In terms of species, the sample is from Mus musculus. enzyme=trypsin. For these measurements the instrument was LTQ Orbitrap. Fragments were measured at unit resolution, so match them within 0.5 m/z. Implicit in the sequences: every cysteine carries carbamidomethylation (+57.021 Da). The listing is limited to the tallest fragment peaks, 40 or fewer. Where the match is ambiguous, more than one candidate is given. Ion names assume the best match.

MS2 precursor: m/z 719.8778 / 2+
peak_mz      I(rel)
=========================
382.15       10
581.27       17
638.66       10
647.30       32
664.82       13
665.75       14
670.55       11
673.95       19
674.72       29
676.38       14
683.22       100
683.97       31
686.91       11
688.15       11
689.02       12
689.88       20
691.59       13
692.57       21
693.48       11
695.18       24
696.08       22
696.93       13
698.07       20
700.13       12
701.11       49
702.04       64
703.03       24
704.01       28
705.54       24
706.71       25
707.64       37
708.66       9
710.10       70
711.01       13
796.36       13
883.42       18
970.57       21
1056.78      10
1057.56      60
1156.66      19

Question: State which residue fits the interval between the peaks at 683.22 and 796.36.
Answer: The peaks are 113.14 apart, matching leucine or isoleucine (L/I) with residue mass 113.08.

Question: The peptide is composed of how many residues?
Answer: 14 residues in total.

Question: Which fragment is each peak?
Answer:
683.22 → y6
796.36 → y7
883.42 → y8
970.57 → y9
1057.56 → y10
1156.66 → y11
691.59 → y13++
382.15 → b4

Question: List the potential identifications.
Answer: GPQVSSSLNLDTSK(+6)
Confidence: firm, 99%

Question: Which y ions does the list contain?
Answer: y6, y7, y8, y9, y10, y11 and y13.

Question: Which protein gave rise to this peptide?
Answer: AHNAK nucleoprotein (Ahnak, E9Q616), residues 5372 to 5385.

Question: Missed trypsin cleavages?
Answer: Missed cleavages: none.

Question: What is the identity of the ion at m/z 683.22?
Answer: m/z 683.22, ion y6, the last 6 residues (NLDTSK), charge 1+.